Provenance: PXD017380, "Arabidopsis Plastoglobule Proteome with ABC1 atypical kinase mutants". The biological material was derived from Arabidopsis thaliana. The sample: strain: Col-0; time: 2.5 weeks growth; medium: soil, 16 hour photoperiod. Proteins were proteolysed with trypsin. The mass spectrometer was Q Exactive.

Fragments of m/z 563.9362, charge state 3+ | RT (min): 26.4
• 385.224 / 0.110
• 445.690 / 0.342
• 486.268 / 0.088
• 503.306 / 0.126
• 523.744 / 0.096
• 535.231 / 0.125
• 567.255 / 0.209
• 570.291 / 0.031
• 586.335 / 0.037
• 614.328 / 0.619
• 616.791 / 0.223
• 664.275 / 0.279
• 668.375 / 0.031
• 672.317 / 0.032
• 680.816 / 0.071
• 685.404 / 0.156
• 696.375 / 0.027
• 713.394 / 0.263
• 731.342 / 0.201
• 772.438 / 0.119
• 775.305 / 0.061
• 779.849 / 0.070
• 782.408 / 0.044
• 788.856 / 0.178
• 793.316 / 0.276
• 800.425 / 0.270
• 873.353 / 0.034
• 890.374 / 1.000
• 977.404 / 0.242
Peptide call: RIDTQVSPEEMNDR
How sure: near certain
Modifications: none; Calculated mass: 1688.7788 Da; Backbone bonds with an ion: 8 of 13; Residues whose order the peaks leave open: R1-D3, M11-R14
Marked peaks: y_4 = 535.231; y_5 = 664.275; y_6 = 793.316; y_7 = 890.374; y_7++ = 445.690; y_8 = 977.404; b_3 = 385.224; b_4 = 486.268; b_5 = 614.328; b_6 = 713.394; b_7 = 800.425; y_6-H2O = 775.305; y_7-NH3 = 873.353; b_6-NH3 = 696.375; a_5 = 586.335; a_6 = 685.404; a_7 = 772.438